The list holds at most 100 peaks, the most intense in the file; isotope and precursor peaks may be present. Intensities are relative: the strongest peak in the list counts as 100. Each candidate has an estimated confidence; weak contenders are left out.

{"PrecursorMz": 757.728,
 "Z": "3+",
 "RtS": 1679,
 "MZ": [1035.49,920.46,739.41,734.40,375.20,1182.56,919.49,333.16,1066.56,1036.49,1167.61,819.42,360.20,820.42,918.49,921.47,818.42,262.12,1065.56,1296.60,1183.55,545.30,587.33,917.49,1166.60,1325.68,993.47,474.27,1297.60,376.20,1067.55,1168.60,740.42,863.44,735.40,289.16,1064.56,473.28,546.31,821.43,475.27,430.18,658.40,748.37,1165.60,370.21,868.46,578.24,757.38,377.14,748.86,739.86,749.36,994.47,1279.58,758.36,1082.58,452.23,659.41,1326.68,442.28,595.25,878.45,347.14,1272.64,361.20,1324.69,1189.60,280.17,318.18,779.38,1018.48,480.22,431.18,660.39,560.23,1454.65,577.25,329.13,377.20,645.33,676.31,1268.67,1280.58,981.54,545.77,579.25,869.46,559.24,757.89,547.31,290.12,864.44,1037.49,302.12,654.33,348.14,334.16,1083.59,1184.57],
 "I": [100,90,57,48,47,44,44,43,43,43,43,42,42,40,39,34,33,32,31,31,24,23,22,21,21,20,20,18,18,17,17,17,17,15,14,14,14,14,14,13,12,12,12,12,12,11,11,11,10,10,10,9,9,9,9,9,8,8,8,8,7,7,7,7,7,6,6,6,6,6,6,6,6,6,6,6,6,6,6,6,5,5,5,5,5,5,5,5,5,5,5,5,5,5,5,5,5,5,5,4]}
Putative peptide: KFESGMVVDPVTIEPEAPLGR
Conf.: strong
Runners-up: none in contention
PTMs: none
Elemental formula: C101H163N25O32S
Theoretical neutral mass: 2270.1617 Da
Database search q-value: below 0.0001
Source protein: Inosine-5'-monophosphate dehydrogenase (guaB, A0AAE6G7N4)
Neutral mass: 2270.162 Da
Assignments: y7++ 370.21, y4 442.28, b10++ 545.77, y7 739.41, b7 779.38, y8 868.46, y8 13C 869.46, b8 878.45, y9 981.54, b9 993.47, b9 13C 994.47, y10-H2O 1064.56, y10-NH3 1065.56, y10 1082.58, b11 1189.60, b12-H2O 1272.64
Apparently also in the isolation window: AFNFDGEFNIANR/2 at m/z 757.85, with y2 289.16, b3 333.16, y3 360.20, y4 473.28, b4 480.22, y5 587.33, b5 595.25, y6 734.40, y7 863.44, y8 920.46, y9 1035.49, y10 1182.56, y11 1296.60

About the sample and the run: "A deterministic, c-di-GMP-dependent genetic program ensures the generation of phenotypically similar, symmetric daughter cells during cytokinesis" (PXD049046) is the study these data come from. The sample was prepared from Myxococcus xanthus. Peptides were generated by digestion with trypsin. The measurements used Orbitrap Exploris 480 as the mass spectrometer and HCD for fragmentation.